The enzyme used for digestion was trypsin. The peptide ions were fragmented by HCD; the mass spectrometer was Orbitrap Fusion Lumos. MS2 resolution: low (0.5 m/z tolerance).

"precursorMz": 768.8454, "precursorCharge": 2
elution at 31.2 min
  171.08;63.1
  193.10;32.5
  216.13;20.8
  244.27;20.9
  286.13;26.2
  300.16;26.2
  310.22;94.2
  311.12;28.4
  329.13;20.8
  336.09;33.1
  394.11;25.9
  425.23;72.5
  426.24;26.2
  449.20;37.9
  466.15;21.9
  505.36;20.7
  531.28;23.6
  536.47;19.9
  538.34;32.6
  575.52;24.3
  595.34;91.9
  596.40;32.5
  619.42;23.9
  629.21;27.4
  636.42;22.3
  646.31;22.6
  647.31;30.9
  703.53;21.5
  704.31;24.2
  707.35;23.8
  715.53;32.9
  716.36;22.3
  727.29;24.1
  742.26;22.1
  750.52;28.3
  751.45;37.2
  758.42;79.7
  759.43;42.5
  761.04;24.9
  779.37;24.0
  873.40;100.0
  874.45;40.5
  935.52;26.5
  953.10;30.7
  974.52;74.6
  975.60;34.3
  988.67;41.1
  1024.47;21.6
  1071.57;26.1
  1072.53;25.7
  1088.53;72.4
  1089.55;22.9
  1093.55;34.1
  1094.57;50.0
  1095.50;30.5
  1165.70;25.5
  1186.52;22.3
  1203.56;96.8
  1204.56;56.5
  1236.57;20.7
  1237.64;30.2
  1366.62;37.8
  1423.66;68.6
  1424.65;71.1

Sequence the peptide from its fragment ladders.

The neutral mass of the precursor (m/z 768.8454, 2+) is 1535.676 Da.

y-ion series, C-terminus onward, starting at 19.018 (water plus a proton):
y2 310.22: +291.20 = a gap that fits K/Q + Y (order open)
y3 425.23: +115.01 = D
y4 538.34: +113.11 = L/I
y5 595.34: +57.00 = G
y6 758.42: +163.08 = Y
y7 873.40: +114.98 = D
y8 974.52: +101.12 = T
y9 1088.53: +114.01 = N
y10 1203.56: +115.03 = D
y11 1366.62: +163.06 = Y
y12 1423.66: +57.04 = G
From: last y ion; to: whole peptide (MH+); difference: 113.02 = L/I

b ladder (N-terminus first), start = proton (1.007):
b2 171.08: +170.07 = a gap that fits A + V, or G + L/I (order open)
b4 449.20: +278.12 = a gap that fits D + Y, or F + M, or M + M(+15.99) (order open)
b? 779.37: +330.17 = a stretch of undetermined residues

These singly charged ions give only part of the sequence: LGYDNTDYGLD<291.20>. Mass does not tell L from I, so L stands for either.

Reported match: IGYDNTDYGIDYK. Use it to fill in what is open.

291.20 Da is YK, whose residues add up to 291.158.
Peptide mass: 1535.678 Da (calculated).

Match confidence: very strong, 99%
Fragment matches: 171.08: b2, 310.22: y2, 425.23: y3, 426.24: y3 M+1, 449.20: b4, 538.34: y4, 595.34: y5, 596.40: y5 M+1, 646.31: b6-H2O, 647.31: b6-NH3, 703.53: y12-H2O++, 758.42: y6, 759.43: y6 M+1, 779.37: b7, 873.40: y7, 874.45: y7 M+1, 974.52: y8, 975.60: y8 M+1, 1071.57: y9-NH3, 1088.53: y9, 1089.55: y9 M+1, 1186.52: y10-NH3, 1203.56: y10, 1204.56: y10 M+1, 1366.62: y11, 1423.66: y12, 1424.65: y12 M+1